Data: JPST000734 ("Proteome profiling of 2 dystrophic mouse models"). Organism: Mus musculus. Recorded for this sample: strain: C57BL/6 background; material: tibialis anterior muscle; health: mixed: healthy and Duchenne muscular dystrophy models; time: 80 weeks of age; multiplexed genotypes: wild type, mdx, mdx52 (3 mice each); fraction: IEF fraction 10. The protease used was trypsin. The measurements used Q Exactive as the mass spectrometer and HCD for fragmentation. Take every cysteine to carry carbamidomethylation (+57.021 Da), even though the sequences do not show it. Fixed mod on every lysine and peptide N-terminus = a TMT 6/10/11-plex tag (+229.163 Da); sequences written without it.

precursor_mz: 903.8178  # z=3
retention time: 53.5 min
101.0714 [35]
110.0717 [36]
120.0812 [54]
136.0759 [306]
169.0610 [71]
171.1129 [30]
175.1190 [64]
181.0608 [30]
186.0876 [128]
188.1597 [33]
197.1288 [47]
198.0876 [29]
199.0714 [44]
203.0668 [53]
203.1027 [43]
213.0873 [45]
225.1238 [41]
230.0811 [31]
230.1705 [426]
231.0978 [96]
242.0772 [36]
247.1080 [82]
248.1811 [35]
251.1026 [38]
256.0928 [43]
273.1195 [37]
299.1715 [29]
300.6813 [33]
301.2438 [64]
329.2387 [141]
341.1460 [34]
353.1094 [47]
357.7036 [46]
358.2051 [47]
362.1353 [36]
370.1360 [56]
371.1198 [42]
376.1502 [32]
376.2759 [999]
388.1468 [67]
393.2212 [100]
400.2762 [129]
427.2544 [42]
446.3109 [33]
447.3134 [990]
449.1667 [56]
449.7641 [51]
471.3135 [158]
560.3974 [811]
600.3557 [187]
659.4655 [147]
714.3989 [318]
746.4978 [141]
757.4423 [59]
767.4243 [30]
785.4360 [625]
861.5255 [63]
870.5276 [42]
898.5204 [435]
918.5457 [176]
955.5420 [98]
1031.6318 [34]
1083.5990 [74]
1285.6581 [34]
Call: VAAENAIGQSDYTEIGDSVLAK
Confidence: 0.99
Formula: C112[13C]8H195N27[15N]2O41
Monoisotopic mass: 2708.4274 Da
Precursor error: +1.5 ppm
Matched intensity: 84%
Backbone bonds with an ion: 18 of 21
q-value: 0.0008
Species: Mus musculus
Annotation:
101.0714 [35] [imm Q]
110.0717 [36] [n/a]
120.0812 [54] [n/a]
136.0759 [306] [imm Y]
169.0610 [71] [n/a]
171.1129 [30] [IG internal]
175.1190 [64] [n/a]
181.0608 [30] [n/a]
186.0876 [128] [NA internal]
188.1597 [33] [n/a]
197.1288 [47] [n/a]
198.0876 [29] [n/a]
199.0714 [44] [n/a]
203.0668 [53] [SD internal]
203.1027 [43] [TE-CO internal]
213.0873 [45] [TE-H2O internal]
225.1238 [41] [n/a]
230.0811 [31] [n/a]
230.1705 [426] [intact tag]
231.0978 [96] [TE internal]
242.0772 [36] [n/a]
247.1080 [82] [n/a]
248.1811 [35] [n/a]
251.1026 [38] [n/a]
256.0928 [43] [n/a]
273.1195 [37] [GQS internal]
299.1715 [29] [NAI internal]
300.6813 [33] [n/a]
301.2438 [64] [a(1)]
329.2387 [141] [b(1)]
341.1460 [34] [n/a]
353.1094 [47] [n/a]
357.7036 [46] [n/a]
358.2051 [47] [n/a]
362.1353 [36] [n/a]
370.1360 [56] [n/a]
371.1198 [42] [n/a]
376.1502 [32] [n/a]
376.2759 [999] [y(1)]
388.1468 [67] [GQSD internal]
393.2212 [100] [n/a]
400.2762 [129] [b(2)]
427.2544 [42] [n/a]
446.3109 [33] [n/a]
447.3134 [990] [y(2)]
449.1667 [56] [n/a]
449.7641 [51] [n/a]
471.3135 [158] [b(3)]
560.3974 [811] [y(3)]
600.3557 [187] [b(4)]
659.4655 [147] [y(4)]
714.3989 [318] [b(5)]
746.4978 [141] [y(5)]
757.4423 [59] [a(6)]
767.4243 [30] [b(6)-H2O]
785.4360 [625] [b(6)]
861.5255 [63] [y(6)]
870.5276 [42] [a(7)]
898.5204 [435] [b(7)]
918.5457 [176] [y(7)]
955.5420 [98] [b(8)]
1031.6318 [34] [y(8)]
1083.5990 [74] [b(9)]
1285.6581 [34] [b(11)]